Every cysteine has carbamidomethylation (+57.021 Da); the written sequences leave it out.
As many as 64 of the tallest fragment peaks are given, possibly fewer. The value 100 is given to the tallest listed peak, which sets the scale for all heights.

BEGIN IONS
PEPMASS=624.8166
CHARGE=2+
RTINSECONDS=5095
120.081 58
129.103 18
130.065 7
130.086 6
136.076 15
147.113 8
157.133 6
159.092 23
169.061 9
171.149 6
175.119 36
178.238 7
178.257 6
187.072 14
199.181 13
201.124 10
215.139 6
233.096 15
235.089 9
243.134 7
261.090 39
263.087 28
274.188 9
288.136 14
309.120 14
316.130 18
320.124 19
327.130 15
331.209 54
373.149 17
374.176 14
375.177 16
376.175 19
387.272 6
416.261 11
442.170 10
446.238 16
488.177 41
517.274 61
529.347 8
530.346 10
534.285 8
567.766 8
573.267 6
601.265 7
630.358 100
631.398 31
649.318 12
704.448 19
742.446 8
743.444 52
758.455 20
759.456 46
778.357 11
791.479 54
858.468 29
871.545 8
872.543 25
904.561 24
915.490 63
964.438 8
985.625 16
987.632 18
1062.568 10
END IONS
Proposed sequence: EGFGDILADGVR
Posterior probability: 99%
Could also be: nothing close
Modifications: none
Elemental formula: C54H85N15O19
Monoisotopic mass: 1247.6146 Da
Precursor error: +3.2 ppm
Explained intensity: 47%
Bond coverage: 10 of 11
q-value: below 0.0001
Explained peaks:
630.358	y6+
915.490	y9+
517.274	y5+
120.081	F immonium
331.209	y3+
743.444	y7+
488.177	b5-H2O+
175.119	y1+
858.468	y8+
320.124	int FGD
316.130	b3-H2O+
373.149	b4-H2O+
446.238	y4+
187.072	b2+
1062.568	y10+
169.061	b2-H2O+
274.188	y2+
601.265	b6-H2O+

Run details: The sample material stems from Moorella thermoacetica ATCC 39073. Enzyme: trypsin. Fragmentation by HCD; spectra measured on Orbitrap Fusion Lumos.